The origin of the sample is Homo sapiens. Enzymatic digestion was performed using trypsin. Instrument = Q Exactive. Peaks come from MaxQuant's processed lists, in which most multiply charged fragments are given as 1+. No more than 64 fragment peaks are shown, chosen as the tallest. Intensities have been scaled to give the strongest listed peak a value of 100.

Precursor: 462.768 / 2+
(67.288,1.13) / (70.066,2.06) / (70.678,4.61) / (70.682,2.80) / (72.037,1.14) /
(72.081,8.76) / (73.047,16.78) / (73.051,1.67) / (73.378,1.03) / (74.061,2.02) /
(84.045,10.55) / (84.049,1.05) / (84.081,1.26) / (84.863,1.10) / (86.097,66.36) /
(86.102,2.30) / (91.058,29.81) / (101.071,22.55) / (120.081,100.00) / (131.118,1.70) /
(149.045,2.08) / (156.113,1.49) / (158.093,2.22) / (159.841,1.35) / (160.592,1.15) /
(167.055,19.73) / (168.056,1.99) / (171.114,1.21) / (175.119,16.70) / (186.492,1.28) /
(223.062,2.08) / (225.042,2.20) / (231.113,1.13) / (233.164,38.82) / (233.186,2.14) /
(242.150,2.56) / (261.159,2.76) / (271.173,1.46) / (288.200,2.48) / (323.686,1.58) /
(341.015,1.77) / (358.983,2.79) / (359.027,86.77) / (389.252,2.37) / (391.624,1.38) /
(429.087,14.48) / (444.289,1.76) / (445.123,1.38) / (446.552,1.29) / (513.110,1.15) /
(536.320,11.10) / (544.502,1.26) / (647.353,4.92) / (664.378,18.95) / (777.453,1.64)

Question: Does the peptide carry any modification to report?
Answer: No modifications to list.

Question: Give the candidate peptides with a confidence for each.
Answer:
1) FLQFTLR (prob. 99%)

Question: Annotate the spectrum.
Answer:
* 74.061 = immonium T
* 84.045 = immonium Q-NH3
* 86.097 = immonium L/I
* 101.071 = immonium Q
* 120.081 = immonium F
* 158.093 = y1-NH3
* 175.119 = y1
* 233.164 = a2
* 242.150 = LQ internal
* 261.159 = b2
* 271.173 = y2-NH3
* 288.200 = y2
* 323.686 = y5-H2O++
* 389.252 = y3
* 536.320 = y4
* 647.353 = y5-NH3
* 664.378 = y5
* 777.453 = y6

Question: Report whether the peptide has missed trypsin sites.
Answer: No.

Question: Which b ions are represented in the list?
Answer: b2.

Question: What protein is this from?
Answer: Reelin (RELN, P78509), residues 769 to 775.

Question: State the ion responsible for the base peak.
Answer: m/z 120.081 corresponds to immonium F, i.e. the immonium ion of phenylalanine.